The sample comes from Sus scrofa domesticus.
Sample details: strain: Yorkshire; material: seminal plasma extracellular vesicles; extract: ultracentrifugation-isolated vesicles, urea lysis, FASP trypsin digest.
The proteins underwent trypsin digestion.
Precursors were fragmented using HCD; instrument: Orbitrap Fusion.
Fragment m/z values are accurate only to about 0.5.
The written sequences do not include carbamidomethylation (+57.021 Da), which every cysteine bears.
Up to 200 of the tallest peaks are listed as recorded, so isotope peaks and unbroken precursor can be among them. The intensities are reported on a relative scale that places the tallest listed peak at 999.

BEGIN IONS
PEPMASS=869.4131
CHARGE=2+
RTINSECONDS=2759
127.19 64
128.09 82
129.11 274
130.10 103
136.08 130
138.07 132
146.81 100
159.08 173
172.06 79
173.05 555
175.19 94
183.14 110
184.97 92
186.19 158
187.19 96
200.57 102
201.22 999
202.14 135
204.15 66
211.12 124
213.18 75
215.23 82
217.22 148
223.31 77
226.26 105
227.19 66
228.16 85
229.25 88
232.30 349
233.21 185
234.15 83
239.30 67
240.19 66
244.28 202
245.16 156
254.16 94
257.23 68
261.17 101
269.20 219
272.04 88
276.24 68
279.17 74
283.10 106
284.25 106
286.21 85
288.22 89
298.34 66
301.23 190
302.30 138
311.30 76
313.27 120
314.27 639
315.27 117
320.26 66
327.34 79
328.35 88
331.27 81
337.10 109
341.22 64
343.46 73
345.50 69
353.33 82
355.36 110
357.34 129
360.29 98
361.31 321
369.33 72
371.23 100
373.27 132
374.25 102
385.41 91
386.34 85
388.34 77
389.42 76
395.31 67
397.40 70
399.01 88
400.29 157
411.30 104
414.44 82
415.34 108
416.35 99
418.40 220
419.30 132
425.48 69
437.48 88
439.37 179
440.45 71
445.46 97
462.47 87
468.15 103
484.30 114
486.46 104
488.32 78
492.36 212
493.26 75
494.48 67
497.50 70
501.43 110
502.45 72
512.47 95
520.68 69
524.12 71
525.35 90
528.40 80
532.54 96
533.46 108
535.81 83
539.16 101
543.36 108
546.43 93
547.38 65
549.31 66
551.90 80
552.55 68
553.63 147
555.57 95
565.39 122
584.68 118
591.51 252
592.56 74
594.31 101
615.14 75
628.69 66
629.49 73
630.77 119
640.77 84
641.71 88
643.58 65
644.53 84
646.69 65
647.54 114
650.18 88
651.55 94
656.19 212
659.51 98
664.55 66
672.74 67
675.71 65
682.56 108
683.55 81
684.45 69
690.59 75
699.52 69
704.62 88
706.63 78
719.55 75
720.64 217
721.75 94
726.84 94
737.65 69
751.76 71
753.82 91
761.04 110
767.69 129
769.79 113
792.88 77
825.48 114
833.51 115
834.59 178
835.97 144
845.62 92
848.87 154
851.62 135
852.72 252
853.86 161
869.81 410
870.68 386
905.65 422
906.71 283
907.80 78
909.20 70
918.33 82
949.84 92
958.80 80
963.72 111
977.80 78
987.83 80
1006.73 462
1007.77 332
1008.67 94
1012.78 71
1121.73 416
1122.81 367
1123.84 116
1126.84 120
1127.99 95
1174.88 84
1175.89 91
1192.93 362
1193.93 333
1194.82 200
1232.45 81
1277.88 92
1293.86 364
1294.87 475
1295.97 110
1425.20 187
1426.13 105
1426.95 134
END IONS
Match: SLLMTADTGQEVMEGR (99%)
PTMs: none | Molecular formula: C70H120N20O27S2 | Mass error: +2.5 ppm | Backbone bonds with an ion: 13 of 15 | Neutral mass: 1736.812 Da
Interpreted peaks: {"175.19": "y1", "201.22": "b2", "232.30": "y2", "314.27": "b3", "343.46": "y3-H2O", "361.31": "y3", "445.46": "b4", "492.36": "y4", "493.26": "y4 iso1", "528.40": "b5-H2O", "546.43": "b5", "591.51": "y5", "592.56": "y5 iso1", "704.62": "a7", "720.64": "y6", "721.75": "y6 iso1", "833.51": "b8", "905.65": "y8", "906.71": "y8 iso1", "1006.73": "y9", "1007.77": "y9 iso1", "1121.73": "y10", "1122.81": "y10 iso1", "1192.93": "y11", "1193.93": "y11 iso1", "1293.86": "y12"}